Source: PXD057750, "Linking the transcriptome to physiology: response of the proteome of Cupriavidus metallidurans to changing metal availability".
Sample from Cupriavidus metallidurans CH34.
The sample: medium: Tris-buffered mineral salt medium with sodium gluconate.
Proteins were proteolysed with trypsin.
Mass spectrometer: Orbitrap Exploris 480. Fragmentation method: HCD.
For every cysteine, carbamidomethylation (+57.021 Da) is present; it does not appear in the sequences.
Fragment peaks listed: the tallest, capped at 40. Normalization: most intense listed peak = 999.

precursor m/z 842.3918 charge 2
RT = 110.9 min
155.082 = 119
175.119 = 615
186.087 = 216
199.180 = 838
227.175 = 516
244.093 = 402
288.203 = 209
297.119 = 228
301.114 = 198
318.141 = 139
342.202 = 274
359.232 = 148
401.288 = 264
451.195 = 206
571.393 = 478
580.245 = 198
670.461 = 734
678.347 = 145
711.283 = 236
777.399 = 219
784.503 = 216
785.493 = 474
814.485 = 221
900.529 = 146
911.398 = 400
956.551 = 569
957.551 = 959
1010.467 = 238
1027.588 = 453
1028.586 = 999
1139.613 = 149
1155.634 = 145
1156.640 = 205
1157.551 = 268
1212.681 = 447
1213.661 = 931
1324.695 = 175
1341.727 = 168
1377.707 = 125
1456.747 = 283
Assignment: VDGPSAFVSIMEGCSK
Reliability: 90%
Close rivals: nothing close
Share of listed intensity explained: 11%
Protein: tRNA-2-methylthio-N(6)-dimethylallyladenosine synthase (miaB, Q1LR87)
Position in protein: 143-158
Organism: Cupriavidus metallidurans
Precursor neutral mass: 1682.769 Da
Fragment ions:
451.195: y4
580.245: y5
711.283: y6
911.398: y8
1010.467: y9
1157.551: y10
Further peaks fit a co-eluting peptide: LLDQGQAGDNVGLLLR [z=2] - y1 175.119, b2 227.175, y2 288.203, b3 342.202, y3 401.288, y5 571.393, y6 670.461, y7 784.503, y9 956.551, y10 1027.588, y12 1212.681